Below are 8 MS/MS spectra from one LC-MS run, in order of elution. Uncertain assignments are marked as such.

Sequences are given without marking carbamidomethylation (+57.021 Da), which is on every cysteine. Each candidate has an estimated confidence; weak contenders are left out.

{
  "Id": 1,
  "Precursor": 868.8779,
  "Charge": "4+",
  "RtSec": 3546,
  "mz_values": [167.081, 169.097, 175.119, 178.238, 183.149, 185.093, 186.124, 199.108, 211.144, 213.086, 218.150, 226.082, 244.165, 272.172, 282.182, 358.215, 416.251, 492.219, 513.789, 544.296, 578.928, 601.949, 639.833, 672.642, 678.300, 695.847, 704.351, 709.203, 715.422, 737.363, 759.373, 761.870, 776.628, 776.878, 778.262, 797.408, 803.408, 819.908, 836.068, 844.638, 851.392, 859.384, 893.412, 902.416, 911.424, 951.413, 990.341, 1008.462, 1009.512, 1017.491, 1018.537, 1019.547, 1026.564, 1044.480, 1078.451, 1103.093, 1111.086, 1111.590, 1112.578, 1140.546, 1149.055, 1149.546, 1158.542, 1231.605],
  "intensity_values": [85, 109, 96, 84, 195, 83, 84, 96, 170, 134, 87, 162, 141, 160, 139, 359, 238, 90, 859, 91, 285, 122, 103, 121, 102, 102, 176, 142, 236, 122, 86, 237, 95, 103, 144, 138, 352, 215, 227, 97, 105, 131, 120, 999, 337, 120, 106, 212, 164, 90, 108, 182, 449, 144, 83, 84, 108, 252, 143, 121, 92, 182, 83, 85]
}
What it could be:
1. SSS[Phospho]PTSHWKPLAPDPS[Phospho]DDEHDPVDSISRPR - 45%
2. S[Phospho]SSPTSHWKPLAPDPS[Phospho]DDEHDPVDSISRPR - 15%
3. SS[Phospho]SPTSHWKPLAPDPS[Phospho]DDEHDPVDSISRPR - 10%
4. SSSPTS[Phospho]HWKPLAPDPS[Phospho]DDEHDPVDSISRPR - 10%
Too few site-determining ions to place the modification firmly.
Precursor neutral mass: 3471.482 Da
What each peak is for the leading candidate: y1 = 175.119, y2 = 272.172, y6 = 715.422, y6(2+) = 358.215, y9 = 1026.564, y9(2+) = 513.789, y11(2+) = 639.833, y12(2+) = 704.351, y13(2+) = 761.870, y16(2+) = 951.413, y27(3+) = 1044.480, y12-NH3(2+) = 695.847, y16-H3PO4(2+) = 902.416, y18-H3PO4(2+) = 1008.462, y21-H3PO4(2+) = 1149.055, b14-H3PO4(2+) = 737.363, internal AP = 169.097, internal PL-CO = 183.149, internal PD-CO = 185.093, internal PT = 199.108, internal PL = 211.144, internal PD = 213.086, internal PLA = 282.182

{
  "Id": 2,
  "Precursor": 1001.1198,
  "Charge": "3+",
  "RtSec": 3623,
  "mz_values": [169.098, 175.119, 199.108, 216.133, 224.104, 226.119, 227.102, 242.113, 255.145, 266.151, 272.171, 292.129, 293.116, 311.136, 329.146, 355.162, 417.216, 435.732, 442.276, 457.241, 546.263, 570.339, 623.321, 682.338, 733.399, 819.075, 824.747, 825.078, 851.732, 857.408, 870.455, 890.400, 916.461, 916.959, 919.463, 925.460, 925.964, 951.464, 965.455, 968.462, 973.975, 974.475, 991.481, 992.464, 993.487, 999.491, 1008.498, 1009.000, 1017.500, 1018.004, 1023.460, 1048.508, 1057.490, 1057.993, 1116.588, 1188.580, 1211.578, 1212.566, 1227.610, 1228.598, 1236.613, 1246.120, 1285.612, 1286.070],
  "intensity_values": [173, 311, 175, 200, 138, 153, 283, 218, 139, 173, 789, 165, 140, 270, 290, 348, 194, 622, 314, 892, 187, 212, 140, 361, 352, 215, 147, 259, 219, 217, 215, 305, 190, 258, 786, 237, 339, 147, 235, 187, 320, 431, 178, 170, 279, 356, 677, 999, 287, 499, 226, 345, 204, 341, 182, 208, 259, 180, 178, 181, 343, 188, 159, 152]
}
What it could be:
1. GLYPGSSKPS[Phospho]PIYISSYSS[Phospho]PAREQNR - 35%
2. GLYPGSS[Phospho]KPSPIYISSYSS[Phospho]PAREQNR - 10%
3. GLYPGS[Phospho]SKPSPIYISSYSS[Phospho]PAREQNR - 5%
Too few site-determining ions to place the modification firmly.
Precursor neutral mass: 3000.338 Da
What each peak is for the leading candidate: y1 = 175.119, y3 = 417.216, y4 = 546.263, y7 = 870.455, y7(2+) = 435.732, y22(2+) = 1286.070, y16-H3PO4(2+) = 925.460, y16-H2O(2+) = 965.455, y18-H3PO4(2+) = 1057.490, y23-H3PO4(2+) = 1285.612, prec-H3PO4(3+) = 968.462, y16-H3PO4(2+)+i = 925.964, y18-H3PO4(2+)+i = 1057.993

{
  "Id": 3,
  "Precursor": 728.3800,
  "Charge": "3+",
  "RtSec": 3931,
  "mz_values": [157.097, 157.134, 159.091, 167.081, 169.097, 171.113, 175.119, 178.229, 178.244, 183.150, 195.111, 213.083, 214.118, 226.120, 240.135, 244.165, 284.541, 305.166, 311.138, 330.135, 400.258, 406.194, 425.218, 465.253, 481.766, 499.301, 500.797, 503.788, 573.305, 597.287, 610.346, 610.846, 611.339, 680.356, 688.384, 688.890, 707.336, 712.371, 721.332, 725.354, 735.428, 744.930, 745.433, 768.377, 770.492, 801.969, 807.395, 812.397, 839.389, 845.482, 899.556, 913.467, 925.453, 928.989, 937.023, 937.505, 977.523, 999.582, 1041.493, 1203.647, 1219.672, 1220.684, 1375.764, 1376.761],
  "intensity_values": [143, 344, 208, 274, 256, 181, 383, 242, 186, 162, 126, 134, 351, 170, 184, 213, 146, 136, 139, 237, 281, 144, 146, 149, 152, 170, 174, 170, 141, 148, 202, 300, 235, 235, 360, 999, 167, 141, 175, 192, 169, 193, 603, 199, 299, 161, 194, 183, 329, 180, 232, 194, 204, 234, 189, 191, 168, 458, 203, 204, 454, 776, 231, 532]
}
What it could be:
1. VNNS[Phospho]SLIGVGYTQTLRPGVK - 45%
2. VNNSS[Phospho]LIGVGYTQTLRPGVK - 45%
Too few site-determining ions to place the modification firmly.
Precursor neutral mass: 2182.118 Da
What each peak is for the leading candidate: y4 = 400.258, y7 = 770.492, y9 = 999.582, y11 = 1219.672, y11(2+) = 610.346, y13 = 1375.764, y13(2+) = 688.384, y14(2+) = 744.930, b2 = 214.118, b3-NH3 = 311.138, b6-H3PO4 = 597.287, y11(2+)+i = 610.846

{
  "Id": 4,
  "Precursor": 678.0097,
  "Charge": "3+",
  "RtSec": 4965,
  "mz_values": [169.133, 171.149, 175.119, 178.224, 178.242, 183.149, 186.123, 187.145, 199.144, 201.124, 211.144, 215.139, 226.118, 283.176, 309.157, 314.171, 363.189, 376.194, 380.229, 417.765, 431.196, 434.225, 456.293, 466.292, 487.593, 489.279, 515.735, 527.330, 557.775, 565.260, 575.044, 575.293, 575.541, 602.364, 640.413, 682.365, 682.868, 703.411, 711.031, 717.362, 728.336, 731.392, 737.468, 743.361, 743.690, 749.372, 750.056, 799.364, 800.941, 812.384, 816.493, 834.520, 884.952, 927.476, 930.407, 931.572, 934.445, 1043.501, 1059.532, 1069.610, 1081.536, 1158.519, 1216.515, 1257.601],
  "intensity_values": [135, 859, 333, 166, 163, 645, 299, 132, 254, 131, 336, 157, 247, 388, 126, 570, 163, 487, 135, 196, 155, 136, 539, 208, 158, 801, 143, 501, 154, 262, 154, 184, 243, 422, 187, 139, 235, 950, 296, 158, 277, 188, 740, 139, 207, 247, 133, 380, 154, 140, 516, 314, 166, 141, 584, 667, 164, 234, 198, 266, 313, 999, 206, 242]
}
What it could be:
1. GT[Phospho]PQTPKDDPVLTLLSNR - 50%
2. GTPQT[Phospho]PKDDPVLTLLSNR - 40%
Too few site-determining ions to place the modification firmly.
Precursor neutral mass: 2031.007 Da
What each peak is for the leading candidate: y1 = 175.119, y3 = 376.194, y4 = 489.279, y5 = 602.364, y6 = 703.411, y7 = 816.493
Probable co-eluting peptide: VVDLMAYMASKE, 2+, precursor 678.83. Ions: b2 = 199.144, b3 = 314.171, y3 = 363.189, y4 = 434.225, y7 = 799.364, y8 = 930.407, y10 = 1158.519

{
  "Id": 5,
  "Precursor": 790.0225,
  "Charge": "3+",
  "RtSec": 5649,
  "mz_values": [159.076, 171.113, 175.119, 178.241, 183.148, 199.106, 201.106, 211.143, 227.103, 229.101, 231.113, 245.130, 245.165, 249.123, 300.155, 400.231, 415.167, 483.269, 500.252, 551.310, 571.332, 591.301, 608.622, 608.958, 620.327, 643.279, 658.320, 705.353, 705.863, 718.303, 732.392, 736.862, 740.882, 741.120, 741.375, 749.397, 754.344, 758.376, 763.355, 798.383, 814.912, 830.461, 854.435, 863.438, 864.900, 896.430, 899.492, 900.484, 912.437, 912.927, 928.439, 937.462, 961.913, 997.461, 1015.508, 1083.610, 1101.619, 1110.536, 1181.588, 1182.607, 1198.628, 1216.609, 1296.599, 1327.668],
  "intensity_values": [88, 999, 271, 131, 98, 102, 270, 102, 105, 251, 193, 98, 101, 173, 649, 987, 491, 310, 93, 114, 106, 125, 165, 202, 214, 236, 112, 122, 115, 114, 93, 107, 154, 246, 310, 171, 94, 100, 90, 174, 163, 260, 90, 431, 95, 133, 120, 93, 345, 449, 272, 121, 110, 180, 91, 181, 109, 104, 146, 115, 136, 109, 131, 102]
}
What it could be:
1. GIEFPMADLDALS[Phospho]PIHT[Phospho]PQR - 99%
Mods: phosphorylation on S13 and phosphorylation on T17 | Chemical formula: C98H156N26O36P2S | Backbone bonds with an ion: 7 of 19 | Precursor neutral mass: 2367.046 Da | Order not fixed by the main ion series: G1-I2, F4-D8, L9-S13, P14-I15, H16-T17, P18-Q19
What each peak is: y1 = 175.119, y3 = 400.231, y5 = 718.303, y7 = 928.439, y12(2+) = 754.344, b2 = 171.113, b3 = 300.155, y4-H3PO4 = 483.269, y5-H3PO4 = 620.327, y7-H3PO4 = 830.461, y8-H3PO4 = 997.461, y9-H3PO4 = 1110.536, y10-H3PO4 = 1181.588, y10-H3PO4(2+) = 591.301, y11-H3PO4 = 1296.599, y12-H3PO4(2+) = 705.353, y14-H3PO4(2+) = 798.383, y16-H3PO4(2+) = 912.437, internal PI-CO = 183.148, internal PM-CO = 201.106, internal PI = 211.143, internal PM = 229.101, internal FP = 245.130, internal PMAD = 415.167, internal PMADLD = 643.279

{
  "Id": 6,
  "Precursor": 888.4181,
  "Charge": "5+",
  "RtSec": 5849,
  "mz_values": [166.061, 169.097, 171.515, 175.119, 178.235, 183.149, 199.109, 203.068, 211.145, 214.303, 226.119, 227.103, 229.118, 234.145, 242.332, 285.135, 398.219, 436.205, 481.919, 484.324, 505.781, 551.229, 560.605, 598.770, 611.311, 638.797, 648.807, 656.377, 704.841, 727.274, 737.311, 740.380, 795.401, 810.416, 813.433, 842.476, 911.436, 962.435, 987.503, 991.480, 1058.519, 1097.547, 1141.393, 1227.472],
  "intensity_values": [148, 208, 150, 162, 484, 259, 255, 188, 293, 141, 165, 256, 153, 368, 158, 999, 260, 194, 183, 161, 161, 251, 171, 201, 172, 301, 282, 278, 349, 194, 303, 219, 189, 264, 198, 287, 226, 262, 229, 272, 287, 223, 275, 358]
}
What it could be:
1. FHLNDLACHS[Phospho]VLPLLLTSSHHNALLTPESDCQWDSDSK - 70%
2. FHLNDLACHSVLPLLLTSSHHNALLT[Phospho]PESDCQWDSDSK - 10%
Too few site-determining ions to place the modification firmly.
Precursor neutral mass: 4437.054 Da
What each peak is for the leading candidate: y2 = 234.145, y4 = 436.205, y5 = 551.229, y6 = 737.311, y10 = 1227.472, y12(2+) = 727.274, b2 = 285.135, b3 = 398.219, b6 = 740.380, b11-H3PO4(2+) = 638.797

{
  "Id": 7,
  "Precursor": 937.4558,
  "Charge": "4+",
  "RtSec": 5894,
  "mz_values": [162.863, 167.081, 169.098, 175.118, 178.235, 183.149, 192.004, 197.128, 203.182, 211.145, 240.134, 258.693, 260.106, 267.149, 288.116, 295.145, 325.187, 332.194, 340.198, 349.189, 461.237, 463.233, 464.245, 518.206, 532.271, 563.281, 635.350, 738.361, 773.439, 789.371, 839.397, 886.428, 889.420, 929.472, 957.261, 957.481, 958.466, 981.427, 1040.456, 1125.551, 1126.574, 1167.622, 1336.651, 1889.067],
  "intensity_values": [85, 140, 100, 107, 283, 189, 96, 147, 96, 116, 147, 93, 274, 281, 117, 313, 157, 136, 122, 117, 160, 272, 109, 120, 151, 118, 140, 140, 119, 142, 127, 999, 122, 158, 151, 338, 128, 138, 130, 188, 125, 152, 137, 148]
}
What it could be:
1. FFVSVPGNVLATLNGSVLDS[Phospho]PSEGPGPAAPAADAEGQK - 30%
2. FFVS[Phospho]VPGNVLATLNGSVLDSPSEGPGPAAPAADAEGQK - 15%
3. FFVSVPGNVLATLNGS[Phospho]VLDSPSEGPGPAAPAADAEGQK - 5%
Too few site-determining ions to place the modification firmly.
Precursor neutral mass: 3745.794 Da
What each peak is for the leading candidate: y3 = 332.194, y4 = 461.237, y5 = 532.271, y8 = 789.371, y9 = 886.428, y10 = 957.481, y12 = 1125.551, y12(2+) = 563.281, y15 = 1336.651, b2 = 295.145, b4-H2O = 463.233, a2 = 267.149, internal PA = 169.098, internal VP = 197.128, internal PAA = 240.134

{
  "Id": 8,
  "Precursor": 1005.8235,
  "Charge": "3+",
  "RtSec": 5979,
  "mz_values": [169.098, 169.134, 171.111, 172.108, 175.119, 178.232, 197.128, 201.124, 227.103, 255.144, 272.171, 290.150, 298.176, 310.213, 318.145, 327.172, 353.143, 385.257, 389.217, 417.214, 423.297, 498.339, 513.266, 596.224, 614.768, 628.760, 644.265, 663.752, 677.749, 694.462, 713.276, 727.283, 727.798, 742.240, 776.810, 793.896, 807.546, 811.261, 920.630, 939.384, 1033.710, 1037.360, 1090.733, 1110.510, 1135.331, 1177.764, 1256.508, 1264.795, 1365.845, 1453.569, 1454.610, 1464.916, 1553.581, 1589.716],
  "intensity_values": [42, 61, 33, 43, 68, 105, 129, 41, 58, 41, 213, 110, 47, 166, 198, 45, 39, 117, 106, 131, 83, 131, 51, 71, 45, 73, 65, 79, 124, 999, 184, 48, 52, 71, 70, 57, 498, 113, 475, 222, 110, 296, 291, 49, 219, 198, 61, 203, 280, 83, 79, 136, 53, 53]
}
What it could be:
1. SDS[Phospho]RSES[Phospho]PEPGYVVTSSGLLLPVLLPR - 45%
2. SDSRS[Phospho]ES[Phospho]PEPGYVVTSSGLLLPVLLPR - 30%
3. S[Phospho]DSRSES[Phospho]PEPGYVVTSSGLLLPVLLPR - 20%
Too few site-determining ions to place the modification firmly.
Precursor neutral mass: 3014.449 Da
What each peak is for the leading candidate: y1 = 175.119, y2 = 272.171, y3 = 385.257, y4 = 498.339, y6 = 694.462, y7 = 807.546, y8 = 920.630, y9 = 1033.710, y10 = 1090.733, y11 = 1177.764, y12 = 1264.795, y13 = 1365.845, y14 = 1464.916, b6 = 742.240, b9 = 1135.331, y2-NH3 = 255.144, b6-H3PO4 = 644.265, b7-H3PO4 = 811.261, b9-H3PO4 = 1037.360, b11-H3PO4(2+) = 596.224, b12-H3PO4(2+) = 677.749, b13-H3PO4 = 1453.569, b13-H3PO4(2+) = 727.283, b14-H3PO4(2+) = 776.810, internal PV-CO = 169.134, internal GL = 171.111, internal PV = 197.128, internal VT = 201.124, internal PE = 227.103, internal LPV = 310.213, internal PGY = 318.145, internal PGYV = 417.214, internal LLPV = 423.297

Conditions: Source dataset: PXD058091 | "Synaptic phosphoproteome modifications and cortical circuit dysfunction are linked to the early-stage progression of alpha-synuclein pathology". This one is from Mus musculus. Sample conditions: strain: C57; material: sensorimotor cortex homogenate; treatment: monomeric alpha-synuclein (control); time: 3 months post-injection; extract: phosphopeptide enrichment (PolyMAC). The proteins underwent trypsin digestion. Setup: Orbitrap Fusion Lumos, HCD.